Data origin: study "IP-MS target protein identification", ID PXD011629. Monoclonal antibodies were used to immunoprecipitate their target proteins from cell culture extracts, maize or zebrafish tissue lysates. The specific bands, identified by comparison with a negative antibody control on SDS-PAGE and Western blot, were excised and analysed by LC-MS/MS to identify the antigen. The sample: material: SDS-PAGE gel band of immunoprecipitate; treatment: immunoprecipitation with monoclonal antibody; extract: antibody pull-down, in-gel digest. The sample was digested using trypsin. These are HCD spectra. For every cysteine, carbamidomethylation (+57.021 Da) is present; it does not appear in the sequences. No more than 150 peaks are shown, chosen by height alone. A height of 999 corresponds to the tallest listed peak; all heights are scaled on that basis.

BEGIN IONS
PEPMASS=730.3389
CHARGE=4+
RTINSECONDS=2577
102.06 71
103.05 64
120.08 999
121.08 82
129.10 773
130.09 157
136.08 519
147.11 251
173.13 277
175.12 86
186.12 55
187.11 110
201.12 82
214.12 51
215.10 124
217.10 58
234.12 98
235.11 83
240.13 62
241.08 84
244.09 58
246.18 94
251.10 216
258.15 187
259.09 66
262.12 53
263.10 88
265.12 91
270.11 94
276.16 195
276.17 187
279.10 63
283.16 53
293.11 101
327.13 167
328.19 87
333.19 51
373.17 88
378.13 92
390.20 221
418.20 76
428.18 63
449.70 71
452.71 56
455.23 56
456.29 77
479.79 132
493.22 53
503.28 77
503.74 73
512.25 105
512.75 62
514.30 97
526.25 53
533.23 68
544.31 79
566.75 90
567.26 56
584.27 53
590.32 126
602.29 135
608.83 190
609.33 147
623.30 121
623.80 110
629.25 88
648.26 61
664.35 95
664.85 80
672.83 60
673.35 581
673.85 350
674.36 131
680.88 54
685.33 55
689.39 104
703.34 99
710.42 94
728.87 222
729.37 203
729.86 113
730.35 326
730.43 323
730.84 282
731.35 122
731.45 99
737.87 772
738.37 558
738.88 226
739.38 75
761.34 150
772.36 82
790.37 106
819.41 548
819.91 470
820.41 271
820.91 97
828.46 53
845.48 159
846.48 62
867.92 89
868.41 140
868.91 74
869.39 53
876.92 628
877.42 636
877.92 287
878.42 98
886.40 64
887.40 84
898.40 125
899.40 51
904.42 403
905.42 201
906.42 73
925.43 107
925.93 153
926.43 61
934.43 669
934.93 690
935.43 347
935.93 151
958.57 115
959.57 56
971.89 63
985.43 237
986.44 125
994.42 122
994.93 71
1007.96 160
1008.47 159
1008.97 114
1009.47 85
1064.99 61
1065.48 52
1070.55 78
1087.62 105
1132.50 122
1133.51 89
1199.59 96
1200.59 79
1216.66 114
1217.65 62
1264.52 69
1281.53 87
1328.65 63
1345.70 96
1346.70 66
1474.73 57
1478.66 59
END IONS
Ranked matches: {"FKGPGDTSNFDDYEEEEIRVSINEK": 0.99}
Elemental formula: C126H188N32O48 | Theoretical neutral mass: 2917.3254 Da | Precursor mass error: +0.4 ppm | Bond coverage: 21 of 24 | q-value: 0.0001 | Taxon: Homo sapiens | Neutral mass: 2917.326 Da | Order taken from the database: F1-K2, P4-D6
Annotation: [(102.06, "imm(E)"), (120.08, "imm(F)"), (121.08, "imm(F) iso1"), (129.10, "y1-H2O"), (130.09, "y1-NH3"), (136.08, "imm(Y)"), (147.11, "y1"), (173.13, "int(SI-CO)"), (186.12, "int(KG)"), (187.11, "int(VS)"), (201.12, "int(SI)"), (234.12, "int(NF-CO)"), (235.11, "int(FD-CO)"), (241.08, "int(EE-H2O)"), (244.09, "int(NE)"), (251.10, "int(DY-CO)"), (258.15, "y2-H2O"), (259.09, "int(EE)"), (262.12, "int(NF)"), (263.10, "int(FD)"), (265.12, "int(YE-CO)"), (270.11, "int(PGD)"), (276.16, "y2"), (276.17, "b2"), (279.10, "int(DY)"), (293.11, "int(YE)"), (327.13, "int(GPGD)"), (333.19, "b3"), (373.17, "y3-NH3"), (378.13, "int(FDD)"), (390.20, "y3"), (452.71, "b9(2+)"), (456.29, "int(IRVS)"), (479.79, "y8(2+)"), (503.28, "y4"), (526.25, "b10(2+)"), (544.31, "y9(2+)"), (590.32, "y5"), (602.29, "b6"), (608.83, "y10(2+)"), (609.33, "y10(2+) iso1"), (664.35, "y11-H2O(2+)"), (664.85, "y11-H2O(2+) iso1"), (673.35, "y11(2+)"), (673.85, "y11(2+) iso1"), (674.36, "y11(2+) iso2"), (685.33, "b7-H2O"), (689.39, "y6"), (703.34, "b7"), (737.87, "y12(2+)"), (738.37, "y12(2+) iso1"), (738.88, "y12(2+) iso2"), (772.36, "b8-H2O"), (790.37, "b8"), (819.41, "y13(2+)"), (819.91, "y13(2+) iso1"), (820.41, "y13(2+) iso2"), (820.91, "y13(2+) iso3"), (828.46, "y7-NH3"), (845.48, "y7"), (846.48, "y7 iso1"), (867.92, "y14-H2O(2+)"), (868.41, "y14-NH3(2+)"), (868.91, "y14-NH3(2+) iso1"), (876.92, "y14(2+)"), (877.42, "y14(2+) iso1"), (877.92, "y14(2+) iso2"), (878.42, "y14(2+) iso3"), (886.40, "b9-H2O"), (887.40, "b9-NH3"), (904.42, "b9"), (905.42, "b9 iso1"), (906.42, "b9 iso2"), (925.43, "y15-H2O(2+)"), (925.93, "y15-NH3(2+)"), (926.43, "y15-NH3(2+) iso1"), (934.43, "y15(2+)"), (934.93, "y15(2+) iso1"), (935.43, "y15(2+) iso2"), (935.93, "y15(2+) iso3"), (958.57, "y8"), (959.57, "y8 iso1"), (971.89, "b17-H2O(2+)"), (1007.96, "y16(2+)"), (1008.47, "y16(2+) iso1"), (1008.97, "y16(2+) iso2"), (1009.47, "y16(2+) iso3"), (1064.99, "y17(2+)"), (1065.48, "y17(2+) iso1"), (1087.62, "y9"), (1216.66, "y10"), (1264.52, "b12-NH3"), (1281.53, "b12"), (1345.70, "y11"), (1346.70, "y11 iso1"), (1474.73, "y12")]